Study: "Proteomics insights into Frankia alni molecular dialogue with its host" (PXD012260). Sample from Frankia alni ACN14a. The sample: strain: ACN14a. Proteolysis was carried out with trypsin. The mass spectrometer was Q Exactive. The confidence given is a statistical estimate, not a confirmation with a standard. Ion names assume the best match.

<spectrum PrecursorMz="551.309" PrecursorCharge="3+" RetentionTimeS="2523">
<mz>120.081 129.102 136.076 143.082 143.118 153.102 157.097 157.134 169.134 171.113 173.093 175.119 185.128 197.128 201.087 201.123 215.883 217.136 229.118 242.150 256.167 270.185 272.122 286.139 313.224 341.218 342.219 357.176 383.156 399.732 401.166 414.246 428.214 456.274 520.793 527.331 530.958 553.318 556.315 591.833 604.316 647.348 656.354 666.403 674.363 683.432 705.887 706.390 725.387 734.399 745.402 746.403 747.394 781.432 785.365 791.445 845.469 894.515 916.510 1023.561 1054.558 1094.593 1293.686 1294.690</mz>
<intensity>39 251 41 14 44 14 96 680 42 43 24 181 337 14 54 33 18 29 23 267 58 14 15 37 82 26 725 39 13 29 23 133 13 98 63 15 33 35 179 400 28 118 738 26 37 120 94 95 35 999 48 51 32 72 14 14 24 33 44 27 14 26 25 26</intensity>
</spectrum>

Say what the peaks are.
- 129.102: int. GV-CO
- 143.082: int. AA
- 143.118: int. LG-CO
- 157.097: int. GV
- 157.134: a2
- 171.113: int. LG
- 173.093: int. EA-CO
- 175.119: y1
- 185.128: b2
- 201.087: int. EA
- 201.123: int. VE-CO
- 229.118: int. VE
- 242.150: b3
- 272.122: int. EAA
- 286.139: int. GVE
- 313.224: a4
- 341.218: b4
- 342.219: y6++
- 357.176: int. GVEA
- 399.732: y7++
- 401.166: int. EAAE
- 414.246: y4
- 456.274: y8++
- 520.793: y9++
- 553.318: y5-NH3
- 556.315: y10++
- 591.833: y11++
- 647.348: y12-H2O++
- 656.354: y12++
- 666.403: y6-NH3
- 683.432: y6
- 705.887: y13++
- 706.390: y13++ isotope
- 725.387: y14-H2O++
- 734.399: y14++
- 781.432: y7-NH3
- 894.515: y8-NH3
- 1023.561: y9-NH3
- 1094.593: y10-NH3
- 1293.686: y12-H2O
- 1294.690: y12-H2O isotope

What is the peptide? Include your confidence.
ALGVEAAEIDIRPAAR
Probability: 99%
Lower-ranked matches: -

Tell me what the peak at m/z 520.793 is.
m/z 520.793 is labelled y9++, which refers to the last 9 residues (EIDIRPAAR), charge 2+.

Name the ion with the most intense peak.
mz=734.399; ion=y14++; description=the last 14 residues (GVEAAEIDIRPAAR), charge 2+

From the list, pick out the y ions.
y1, y4, y6, y7, y8, y9, y10, y11, y12, y13 and y14.

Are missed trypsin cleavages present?
None present.